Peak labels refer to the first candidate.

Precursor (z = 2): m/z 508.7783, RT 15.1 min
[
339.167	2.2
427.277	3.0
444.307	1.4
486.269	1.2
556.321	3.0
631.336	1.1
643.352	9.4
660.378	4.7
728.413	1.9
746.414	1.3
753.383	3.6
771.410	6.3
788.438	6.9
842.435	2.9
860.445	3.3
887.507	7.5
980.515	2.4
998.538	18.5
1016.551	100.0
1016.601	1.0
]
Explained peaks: 339.167 b3-18, 427.277 y3-17, 444.307 y3, 486.269 int SEIR, 556.321 y4-17, 643.352 y5-17, 660.378 y5, 771.410 y6-17, 788.438 y6, 842.435 b7, 887.507 y7, 1016.551 p
Best candidate: EVQSEIRR (0.65); alternatively EVQSELRR (0.30)
The sequence fits with Ile and with Leu.
Observed mass: 1015.542 Da

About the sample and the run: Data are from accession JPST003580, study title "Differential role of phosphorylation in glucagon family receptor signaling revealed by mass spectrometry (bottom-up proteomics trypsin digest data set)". Sample species: Homo sapiens. Sample details: strain: FreeStyle 293-F; material: cells; treatment: glucagon (1-29); dose: 1 µM; time: 10 min. The digestion used trypsin.